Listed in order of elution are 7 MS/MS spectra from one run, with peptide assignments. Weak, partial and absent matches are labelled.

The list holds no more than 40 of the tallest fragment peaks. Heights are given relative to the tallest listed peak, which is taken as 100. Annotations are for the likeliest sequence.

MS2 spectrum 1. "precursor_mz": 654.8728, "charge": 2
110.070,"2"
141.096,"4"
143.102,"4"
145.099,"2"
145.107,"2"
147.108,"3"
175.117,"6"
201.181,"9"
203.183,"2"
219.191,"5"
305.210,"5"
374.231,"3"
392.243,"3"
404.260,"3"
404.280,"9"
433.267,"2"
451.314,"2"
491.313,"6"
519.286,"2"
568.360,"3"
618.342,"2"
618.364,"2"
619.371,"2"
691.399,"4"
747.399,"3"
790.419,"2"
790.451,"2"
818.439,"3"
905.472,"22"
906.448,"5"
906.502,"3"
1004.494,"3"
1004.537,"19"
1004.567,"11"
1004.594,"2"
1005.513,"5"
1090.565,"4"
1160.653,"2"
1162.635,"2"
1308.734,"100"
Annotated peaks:
- 175.117: y1+
- 305.210: intact tag
- 404.280: b1+
- 491.313: b2+
- 519.286: y5+
- 618.364: y6+
- 691.399: b4+
- 747.399: y7+
- 790.451: b5+
- 818.439: y8+
- 905.472: y9+
- 1308.734: precursor+
Peptide candidates:
1) [+304.2054]-VSAEVASSVR [99%]
Modifications: an iTRAQ 8-plex tag on the N-terminus | Precursor mass error: -3.2 ppm | Cleavages seen: 6 of 9 | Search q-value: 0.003

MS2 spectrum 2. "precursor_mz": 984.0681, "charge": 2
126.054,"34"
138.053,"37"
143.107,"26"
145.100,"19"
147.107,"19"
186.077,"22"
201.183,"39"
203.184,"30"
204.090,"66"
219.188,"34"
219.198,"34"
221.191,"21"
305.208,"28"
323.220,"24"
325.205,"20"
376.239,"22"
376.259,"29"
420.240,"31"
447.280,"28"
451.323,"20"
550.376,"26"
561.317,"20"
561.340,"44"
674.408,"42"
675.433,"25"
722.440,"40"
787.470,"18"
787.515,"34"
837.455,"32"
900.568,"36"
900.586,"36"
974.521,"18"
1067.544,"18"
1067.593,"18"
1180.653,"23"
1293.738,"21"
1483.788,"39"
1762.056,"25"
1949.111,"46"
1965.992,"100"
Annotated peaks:
- 447.280: b2+
- 451.323: y1+
- 550.376: y2+
- 561.340: b3+
- 674.408: b4+
- 722.440: y4+
- 837.455: y5+
- 900.586: b6+
- 1067.544: y7+
- 1180.653: y8+
- 1293.738: y9+
Peptide candidates:
1) [+304.2054]-AANILLTEN[+0.9840]GDVK[+304.2054] [99%]
Modifications: an iTRAQ 8-plex tag on the N-terminus, deamidation on N9 and an iTRAQ 8-plex tag on K13 | Precursor mass error: +1.0 ppm | Cleavages seen: 9 of 12 | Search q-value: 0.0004

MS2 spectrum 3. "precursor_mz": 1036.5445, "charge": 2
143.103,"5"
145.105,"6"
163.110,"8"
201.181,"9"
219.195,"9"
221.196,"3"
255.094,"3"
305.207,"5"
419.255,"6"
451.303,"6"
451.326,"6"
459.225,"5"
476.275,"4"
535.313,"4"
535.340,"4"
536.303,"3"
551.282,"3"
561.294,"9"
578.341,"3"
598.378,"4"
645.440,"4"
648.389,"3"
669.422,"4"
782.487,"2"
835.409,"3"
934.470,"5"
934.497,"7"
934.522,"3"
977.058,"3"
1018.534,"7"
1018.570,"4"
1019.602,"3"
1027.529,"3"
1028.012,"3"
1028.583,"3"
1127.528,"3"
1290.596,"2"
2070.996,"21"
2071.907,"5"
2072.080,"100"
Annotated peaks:
- 451.326: y1+
- 598.378: y2+
- 669.422: y3+
- 835.409: b5+
- 1027.529: precursor-H2O++
- 1028.012: precursor-NH3++
- 1127.528: b7+
- 1290.596: b8+
- 2072.080: precursor+
Peptide candidates:
1) [+304.2054]-AQSEN[+0.9840]YEYLAFK[+304.2054] [50%]
2) [+304.2054]-AQ[+0.9840]SENYEYLAFK[+304.2054] [20%]
3) anything else [30%]
The site of the modification is ambiguous.

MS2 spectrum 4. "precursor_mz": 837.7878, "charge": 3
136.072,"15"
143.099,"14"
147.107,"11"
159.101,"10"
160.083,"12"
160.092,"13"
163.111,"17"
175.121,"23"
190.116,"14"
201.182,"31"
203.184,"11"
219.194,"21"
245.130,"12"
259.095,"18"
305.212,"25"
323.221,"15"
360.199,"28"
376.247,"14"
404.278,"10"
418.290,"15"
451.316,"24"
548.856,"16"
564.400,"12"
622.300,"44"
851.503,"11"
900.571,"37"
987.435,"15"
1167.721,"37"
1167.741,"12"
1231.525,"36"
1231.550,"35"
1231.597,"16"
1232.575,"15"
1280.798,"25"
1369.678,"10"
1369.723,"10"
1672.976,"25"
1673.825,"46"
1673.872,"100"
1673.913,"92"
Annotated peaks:
- 175.121: y1+
- 305.212: intact tag
- 360.199: y3+
- 548.856: b4++
- 622.300: y5+
- 900.571: b2+
- 987.435: y8+
- 1167.741: b5+
- 1231.550: y10+
- 1280.798: b6+
Peptide candidates:
1) [+304.2054]-K[+304.2054]YPVALPFYSN[+0.9840]FDQGR [98%]
Modifications: an iTRAQ 8-plex tag on the N-terminus, an iTRAQ 8-plex tag on K1 and deamidation on N11 | Precursor mass error: -0.1 ppm | Cleavages seen: 8 of 15 | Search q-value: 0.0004

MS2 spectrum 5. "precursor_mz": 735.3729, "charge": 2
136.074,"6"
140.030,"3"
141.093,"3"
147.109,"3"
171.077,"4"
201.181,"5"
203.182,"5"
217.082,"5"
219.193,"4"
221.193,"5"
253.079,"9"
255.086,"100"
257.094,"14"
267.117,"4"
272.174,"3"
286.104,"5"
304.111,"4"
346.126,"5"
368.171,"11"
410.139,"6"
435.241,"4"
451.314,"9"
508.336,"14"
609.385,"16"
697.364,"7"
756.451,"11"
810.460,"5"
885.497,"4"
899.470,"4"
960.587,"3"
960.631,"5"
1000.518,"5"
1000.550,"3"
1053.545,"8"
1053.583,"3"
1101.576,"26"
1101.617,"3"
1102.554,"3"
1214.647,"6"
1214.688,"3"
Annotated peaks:
- 136.074: imm(Y)
- 171.077: b2-H2O+
- 272.174: y2+
- 286.104: b3-H2O+
- 304.111: b3+
- 435.241: y3+
- 697.364: y5+
- 810.460: y6+
- 1053.545: y8+
Peptide candidates:
1) STDLGWLYVYPR [85%]
2) anything else [15%]
Modifications: none | Precursor mass error: -2.6 ppm | Cleavages seen: 6 of 11 | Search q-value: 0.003 | Protein's organism: Arachis hypogaea

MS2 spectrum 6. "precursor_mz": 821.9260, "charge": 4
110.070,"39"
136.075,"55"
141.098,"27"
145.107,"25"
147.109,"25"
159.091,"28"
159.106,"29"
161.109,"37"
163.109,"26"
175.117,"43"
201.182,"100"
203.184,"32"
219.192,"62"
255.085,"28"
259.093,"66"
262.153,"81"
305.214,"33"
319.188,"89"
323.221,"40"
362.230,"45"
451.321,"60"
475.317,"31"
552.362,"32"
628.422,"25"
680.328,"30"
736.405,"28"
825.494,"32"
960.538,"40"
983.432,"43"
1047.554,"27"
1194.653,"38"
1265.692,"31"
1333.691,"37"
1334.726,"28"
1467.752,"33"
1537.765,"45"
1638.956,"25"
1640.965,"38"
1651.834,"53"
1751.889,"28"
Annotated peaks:
- 305.214: intact tag
- 451.321: y1+
- 552.362: y2+
- 825.494: y5+
- 960.538: b6+
- 1047.554: b7+
- 1194.653: b8+
- 1265.692: b9+
- 1334.726: b10-H2O+
- 1467.752: b11+
- 1751.889: b14+
Peptide candidates:
1) [+304.2054]-SRPTVN[+0.9840]SFASN[+0.9840]ANVFNSNFVAAMTK[+304.2054] [15%]
2) [+304.2054]-SRPTVN[+0.9840]SFASNANVFNSN[+0.9840]FVAAMTK[+304.2054] [10%]
3) [+304.2054]-SRPTVN[+0.9840]SFASNANVFN[+0.9840]SNFVAAMTK[+304.2054] [10%]
4) [+304.2054]-SRPTVN[+0.9840]SFASNAN[+0.9840]VFNSNFVAAMTK[+304.2054] [5%]
5) anything else [60%]
The site of the modification is ambiguous.

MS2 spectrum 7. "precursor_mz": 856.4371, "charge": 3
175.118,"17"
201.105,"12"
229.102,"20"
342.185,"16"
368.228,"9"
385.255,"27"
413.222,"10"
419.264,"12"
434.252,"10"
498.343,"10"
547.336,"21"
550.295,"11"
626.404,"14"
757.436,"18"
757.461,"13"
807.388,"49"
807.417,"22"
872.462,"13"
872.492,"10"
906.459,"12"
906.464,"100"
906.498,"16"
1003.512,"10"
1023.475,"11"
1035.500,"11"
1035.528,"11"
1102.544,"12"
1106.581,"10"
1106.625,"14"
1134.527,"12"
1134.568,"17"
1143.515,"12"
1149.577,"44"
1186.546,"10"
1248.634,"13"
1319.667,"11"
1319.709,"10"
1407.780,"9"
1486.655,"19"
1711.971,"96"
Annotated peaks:
- 175.118: y1+
- 201.105: int(PM-CO)
- 229.102: int(PM)
- 342.185: int(PML)
- 368.228: y3-NH3+
- 385.255: y3+
- 413.222: int(PMLA)
- 419.264: b1+
- 498.343: y4+
- 550.295: b2+
- 626.404: y6+
- 757.436: y7+
- 807.388: b4+
- 872.462: y8+
- 906.464: b5+
- 1003.512: b6+
- 1035.528: y9+
- 1134.568: b7+
- 1149.577: y10+
- 1248.634: y11+
- 1319.667: y12+
Peptide candidates:
1) [+304.2054]-NMQEVPMLAVNYDMGALPIR picked at isotope +1 [99%]
Modifications: an iTRAQ 8-plex tag on the N-terminus | Cleavages seen: 16 of 19 | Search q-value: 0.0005

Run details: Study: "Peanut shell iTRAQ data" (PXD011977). The sample comes from Arachis hypogaea. Recorded for this sample: run type: fraction series; material: shell; extract: high-pH reversed-phase peptide fraction; itraq channels: mixed treatment conditions. Protease: trypsin. The instrument used was TripleTOF 5600.